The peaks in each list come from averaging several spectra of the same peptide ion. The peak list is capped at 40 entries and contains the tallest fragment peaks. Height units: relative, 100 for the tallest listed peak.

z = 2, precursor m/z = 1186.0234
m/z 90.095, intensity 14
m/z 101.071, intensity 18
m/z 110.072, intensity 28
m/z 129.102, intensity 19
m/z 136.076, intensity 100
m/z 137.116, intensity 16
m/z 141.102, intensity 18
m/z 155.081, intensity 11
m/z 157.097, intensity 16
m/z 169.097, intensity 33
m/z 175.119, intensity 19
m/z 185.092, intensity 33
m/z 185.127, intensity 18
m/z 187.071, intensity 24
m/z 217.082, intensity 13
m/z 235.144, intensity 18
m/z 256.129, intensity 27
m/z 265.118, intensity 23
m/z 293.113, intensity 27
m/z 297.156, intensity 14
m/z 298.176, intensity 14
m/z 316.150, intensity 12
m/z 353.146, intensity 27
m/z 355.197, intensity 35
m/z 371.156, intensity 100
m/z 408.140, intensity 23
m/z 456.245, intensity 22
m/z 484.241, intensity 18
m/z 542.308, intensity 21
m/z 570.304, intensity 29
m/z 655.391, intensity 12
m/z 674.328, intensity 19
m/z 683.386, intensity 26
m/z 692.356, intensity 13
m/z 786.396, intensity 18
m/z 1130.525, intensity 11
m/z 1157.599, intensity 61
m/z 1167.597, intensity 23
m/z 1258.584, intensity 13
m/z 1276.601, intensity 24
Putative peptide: YVIGHLCSSSTQPASDIYEDEG - 60%
Fragment matches:
ion	m/z
immonium Q	101.071
immonium H	110.072
immonium Y	136.076
y2-H2O	187.071
a2	235.144
int PAS	256.129
int QPA	297.156
int SDI	316.150
int PASD	371.156
int YED	408.140
int PASDI	484.241
a5	542.308
b5	570.304
a6	655.391
b6	683.386
b7	786.396
b11-H2O	1130.525
b12-H2O	1258.584
b12	1276.601

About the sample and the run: The specimen is from Escherichia coli. Acquired with HCD fragmentation.